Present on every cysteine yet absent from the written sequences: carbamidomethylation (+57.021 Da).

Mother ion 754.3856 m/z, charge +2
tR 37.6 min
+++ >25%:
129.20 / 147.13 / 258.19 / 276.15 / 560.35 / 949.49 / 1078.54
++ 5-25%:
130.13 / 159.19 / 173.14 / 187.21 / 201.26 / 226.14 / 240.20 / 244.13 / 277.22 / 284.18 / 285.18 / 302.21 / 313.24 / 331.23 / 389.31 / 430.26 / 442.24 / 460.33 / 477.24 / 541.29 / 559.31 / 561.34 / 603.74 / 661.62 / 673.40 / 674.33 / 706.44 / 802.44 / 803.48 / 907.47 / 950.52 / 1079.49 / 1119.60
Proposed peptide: VSDKEFEIGNIEK
Assignment confidence: very strong
Lower-ranked matches: n/a
Elemental formula: C66H106N16O24; Calculated monoisotopic mass: 1506.7566 Da; Precursor error: +0.0 ppm; Matched intensity: 74%; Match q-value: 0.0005; Order not shown by the fragments: V1-S2, G9-N10
Peak annotations: 129.20 is y(1)-H2O, 147.13 is y(1), 159.19 is a(2), 187.21 is b(2), 258.19 is y(2)-H2O, 276.15 is y(2), 284.18 is b(3)-H2O, 302.21 is b(3), 389.31 is y(3), 430.26 is b(4), 541.29 is b(5)-H2O, 559.31 is b(5), 560.35 is y(5), 561.34 is y(5) 13C, 603.74 is y(10)++, 661.62 is y(11)++, 673.40 is y(6), 674.33 is y(6) 13C, 706.44 is b(6), 802.44 is y(7), 803.48 is y(7) 13C, 949.49 is y(8), 950.52 is y(8) 13C, 1078.54 is y(9), 1079.49 is y(9) 13C, 1119.60 is b(10)

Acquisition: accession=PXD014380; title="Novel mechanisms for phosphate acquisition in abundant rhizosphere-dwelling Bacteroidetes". Origin (species): Flavobacterium sp. 316. Sample conditions: strain: DSM2064 (UW101); treatment: phosphate replete; dose: 1.4 mM KH2PO4; medium: Minimal A medium with glucose. enzyme=trypsin. MS instrument: Orbitrap Fusion ETD. Expect fragment mass errors of up to 0.5 m/z.